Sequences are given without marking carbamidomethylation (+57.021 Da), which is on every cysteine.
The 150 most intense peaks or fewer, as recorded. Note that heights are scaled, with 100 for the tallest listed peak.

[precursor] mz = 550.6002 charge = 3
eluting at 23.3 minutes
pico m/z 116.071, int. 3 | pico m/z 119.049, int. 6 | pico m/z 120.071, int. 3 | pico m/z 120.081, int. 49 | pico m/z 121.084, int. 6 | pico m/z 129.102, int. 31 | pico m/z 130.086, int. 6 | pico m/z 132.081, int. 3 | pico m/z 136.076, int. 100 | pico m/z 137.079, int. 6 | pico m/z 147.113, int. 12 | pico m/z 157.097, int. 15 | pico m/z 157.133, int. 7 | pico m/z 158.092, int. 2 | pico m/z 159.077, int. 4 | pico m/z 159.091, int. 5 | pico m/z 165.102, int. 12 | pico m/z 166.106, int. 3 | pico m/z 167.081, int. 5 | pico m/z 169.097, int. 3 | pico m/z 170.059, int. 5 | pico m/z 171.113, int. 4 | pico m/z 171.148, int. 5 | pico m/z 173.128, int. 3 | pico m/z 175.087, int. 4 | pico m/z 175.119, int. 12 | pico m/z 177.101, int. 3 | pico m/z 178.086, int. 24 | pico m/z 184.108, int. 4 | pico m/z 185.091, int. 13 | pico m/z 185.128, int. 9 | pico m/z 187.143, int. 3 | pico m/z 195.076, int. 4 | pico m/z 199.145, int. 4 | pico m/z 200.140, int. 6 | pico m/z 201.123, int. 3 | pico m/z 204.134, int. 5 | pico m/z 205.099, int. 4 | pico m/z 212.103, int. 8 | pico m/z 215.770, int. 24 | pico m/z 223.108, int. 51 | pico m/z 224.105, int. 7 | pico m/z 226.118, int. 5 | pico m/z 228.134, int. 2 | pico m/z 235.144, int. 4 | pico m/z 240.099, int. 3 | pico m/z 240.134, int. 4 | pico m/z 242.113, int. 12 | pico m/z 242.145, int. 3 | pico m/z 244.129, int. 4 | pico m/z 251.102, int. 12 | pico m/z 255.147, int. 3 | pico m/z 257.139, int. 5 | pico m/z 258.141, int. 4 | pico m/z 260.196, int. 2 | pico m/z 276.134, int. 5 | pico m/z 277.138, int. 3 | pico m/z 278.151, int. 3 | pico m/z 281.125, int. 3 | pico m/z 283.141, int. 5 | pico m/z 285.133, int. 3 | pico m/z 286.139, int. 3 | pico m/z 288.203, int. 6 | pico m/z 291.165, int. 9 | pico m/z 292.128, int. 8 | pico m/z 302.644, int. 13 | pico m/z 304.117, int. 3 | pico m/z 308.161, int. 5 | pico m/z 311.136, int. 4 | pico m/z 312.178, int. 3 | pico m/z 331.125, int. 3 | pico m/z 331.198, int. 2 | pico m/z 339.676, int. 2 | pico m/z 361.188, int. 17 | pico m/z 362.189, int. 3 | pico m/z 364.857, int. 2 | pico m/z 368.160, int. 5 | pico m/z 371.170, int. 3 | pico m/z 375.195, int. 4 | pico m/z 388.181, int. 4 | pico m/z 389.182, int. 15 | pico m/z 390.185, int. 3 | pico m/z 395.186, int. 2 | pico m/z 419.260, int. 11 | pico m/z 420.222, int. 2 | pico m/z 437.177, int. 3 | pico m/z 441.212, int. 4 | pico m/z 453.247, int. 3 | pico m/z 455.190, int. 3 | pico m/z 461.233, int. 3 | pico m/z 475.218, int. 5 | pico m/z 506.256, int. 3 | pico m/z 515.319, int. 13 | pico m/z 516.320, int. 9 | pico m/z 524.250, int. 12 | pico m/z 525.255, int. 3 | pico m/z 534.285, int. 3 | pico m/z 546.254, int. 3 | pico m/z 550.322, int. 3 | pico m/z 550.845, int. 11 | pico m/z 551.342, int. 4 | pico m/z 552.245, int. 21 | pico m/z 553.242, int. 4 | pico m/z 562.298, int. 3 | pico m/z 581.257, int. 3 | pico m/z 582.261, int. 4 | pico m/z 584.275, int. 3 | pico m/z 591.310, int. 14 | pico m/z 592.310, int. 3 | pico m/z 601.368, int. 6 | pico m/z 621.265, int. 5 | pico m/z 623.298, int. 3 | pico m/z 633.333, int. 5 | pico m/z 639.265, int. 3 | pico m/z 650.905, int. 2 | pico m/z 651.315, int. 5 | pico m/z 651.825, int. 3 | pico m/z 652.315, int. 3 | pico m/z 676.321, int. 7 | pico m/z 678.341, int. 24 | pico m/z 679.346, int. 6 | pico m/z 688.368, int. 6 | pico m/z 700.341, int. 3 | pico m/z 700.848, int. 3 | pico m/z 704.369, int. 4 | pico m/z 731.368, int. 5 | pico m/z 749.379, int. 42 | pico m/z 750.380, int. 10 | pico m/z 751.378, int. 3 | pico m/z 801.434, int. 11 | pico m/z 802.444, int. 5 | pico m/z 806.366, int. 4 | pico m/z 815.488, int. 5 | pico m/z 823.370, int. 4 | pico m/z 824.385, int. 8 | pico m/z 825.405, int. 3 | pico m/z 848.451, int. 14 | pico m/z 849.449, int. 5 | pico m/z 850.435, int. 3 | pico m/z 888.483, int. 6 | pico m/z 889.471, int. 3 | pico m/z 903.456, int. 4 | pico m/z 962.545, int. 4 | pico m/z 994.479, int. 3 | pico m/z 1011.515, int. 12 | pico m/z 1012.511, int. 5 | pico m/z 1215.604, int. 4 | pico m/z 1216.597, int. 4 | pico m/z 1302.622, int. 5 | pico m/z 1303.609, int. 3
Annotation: y1 +K = 147.113; y2 +G = 204.134; y3 +S = 291.165; y4 +K = 419.260; y5 +D = 534.285; y6 +G = 591.310; y7 +S = 678.341; y7^2 = 339.676; y8 +A = 749.379; y8^2 = 375.195; y9 +V = 848.451; y10 +Y = 1011.515; y10^2 = 506.256; y12 +GF = 1215.604; y13 +S = 1302.622; y13^2 = 651.825; y14^2 +P = 700.341; b2 +YS = 251.102; b6 = 639.265; y1-H2O = 129.102; y1-NH3 = 130.086; y8-H2O = 731.368; y10-NH3 = 994.479; b6-H2O = 621.265; a2 = 223.108; int. SP-CO = 157.097; int. AS = 159.077; int. SP-H2O = 167.081; int. VA = 171.113; int. GF-CO = 177.101; int. SP = 185.091; int. GF = 205.099; int. PSG-H2O = 224.105; int. PSG = 242.113; int. DK = 244.129; int. SGF = 292.128; int. FY = 311.136; int. ASGD = 331.125; int. GFY = 368.160; int. SGDK = 388.181; int. PSGF = 389.182; int. SGFY = 455.190; int. PSGFY = 552.245; int. PSGFYV = 651.315; immonium F = 120.081; immonium Y = 136.076; immonium F iso1 = 121.084; immonium Y iso1 = 137.079; int. PSGF iso1 = 390.185; y6 iso1 = 592.310; int. PSGFYV iso1 = 652.315; y7 iso1 = 679.346; y14^2 iso1 = 700.848; y8 iso1 = 750.380; y8 iso2 = 751.378; y9 iso1 = 849.449; y10 iso1 = 1012.511
Match: YSPSGFYVASGDKSGK, probability 0.99
PTMs: none
Calculated mass: 1648.7733 Da
Error: +3.3 ppm
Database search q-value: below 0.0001
Protein match: Actin interacting protein 1 (EmuJ_000994400, A0A068YBR6)
Position in protein: 66-81
Residues whose order the peaks leave open: Y1-S2, G5-F6

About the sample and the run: Biological source: Echinococcus multilocularis. Sample details: material: metacestode vesicle tissue; method: nanoLC C18, Q Exactive, data-dependent label-free. The digest was prepared with trypsin. MS2 fragmentation method: HCD.